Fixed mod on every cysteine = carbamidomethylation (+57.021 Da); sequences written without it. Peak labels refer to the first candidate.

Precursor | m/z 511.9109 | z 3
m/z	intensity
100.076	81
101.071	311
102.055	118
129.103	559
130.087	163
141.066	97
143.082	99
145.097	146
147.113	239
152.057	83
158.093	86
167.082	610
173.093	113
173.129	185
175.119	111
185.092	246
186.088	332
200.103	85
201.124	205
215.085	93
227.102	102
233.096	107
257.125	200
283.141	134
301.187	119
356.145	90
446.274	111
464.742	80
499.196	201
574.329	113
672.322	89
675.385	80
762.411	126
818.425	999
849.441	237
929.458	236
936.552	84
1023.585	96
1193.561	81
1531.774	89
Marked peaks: y1 at 147.113, y7 at 818.425, y1-H2O at 129.103, y1-NH3 at 130.087, y5-H2O at 574.329, y8-NH3 at 929.458, y8-H2O++ at 464.742, b5-H2O at 499.196, a1 at 102.055, a2 at 233.096, internal ANA at 257.125, internal PEE at 356.145, internal PEESTK at 672.322, imm. Q at 101.071
Matches:
* EMANAAQPEESTKK, 0.60
* something unlisted, 0.40
Precursor neutral mass: 1532.711 Da

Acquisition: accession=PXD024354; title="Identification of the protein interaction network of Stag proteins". The sample analysed here came from Homo sapiens. Sample conditions: strain: HCT116 RAD21-mAID-mClover OsTIR1; material: chromatin-bound protein immunoprecipitate. enzyme=trypsin. Acquisition instrument: Q Exactive. Processing: isotope clusters collapsed and converted to charge 1; other peaks left as measured.